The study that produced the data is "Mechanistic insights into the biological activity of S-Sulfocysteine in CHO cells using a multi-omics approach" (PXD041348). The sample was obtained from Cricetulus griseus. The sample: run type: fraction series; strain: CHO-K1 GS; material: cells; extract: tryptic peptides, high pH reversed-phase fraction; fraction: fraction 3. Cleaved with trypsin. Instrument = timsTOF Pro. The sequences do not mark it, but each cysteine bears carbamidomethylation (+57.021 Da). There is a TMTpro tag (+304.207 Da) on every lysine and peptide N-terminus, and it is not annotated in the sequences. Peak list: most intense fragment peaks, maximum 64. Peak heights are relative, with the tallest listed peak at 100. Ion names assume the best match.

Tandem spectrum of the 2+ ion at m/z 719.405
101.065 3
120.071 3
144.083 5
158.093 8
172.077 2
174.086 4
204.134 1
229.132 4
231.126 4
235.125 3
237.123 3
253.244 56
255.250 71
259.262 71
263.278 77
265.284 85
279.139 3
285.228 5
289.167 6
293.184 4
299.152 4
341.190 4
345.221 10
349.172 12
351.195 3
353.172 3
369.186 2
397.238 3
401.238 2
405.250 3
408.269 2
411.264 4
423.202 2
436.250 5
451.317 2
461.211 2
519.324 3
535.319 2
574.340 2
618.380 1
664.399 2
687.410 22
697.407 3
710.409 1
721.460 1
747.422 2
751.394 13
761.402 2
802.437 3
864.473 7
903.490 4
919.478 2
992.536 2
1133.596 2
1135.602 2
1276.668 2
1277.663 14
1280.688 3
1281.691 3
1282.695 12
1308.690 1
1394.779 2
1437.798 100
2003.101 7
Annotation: 158.09 y1-NH3, 345.22 y3, 436.25 b1, 535.32 b2, 687.41 y6, 710.41 parent-H2O^2, 751.39 b4, 802.44 y7, 864.47 b5, 903.49 y8, 992.54 b6, 1437.80 parent
Proposed sequence: MVTDIQTAVR
Chance of being right: 90%
Modified residues: only the fixed ones | Elemental formula: C55[13C]7H109N15[15N]2O19S | Theoretical neutral mass: 1436.7982 Da | Share of listed intensity explained: 25% | Bond coverage: 7 of 9 | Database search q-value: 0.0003 | Order not shown by the fragments: A8-R10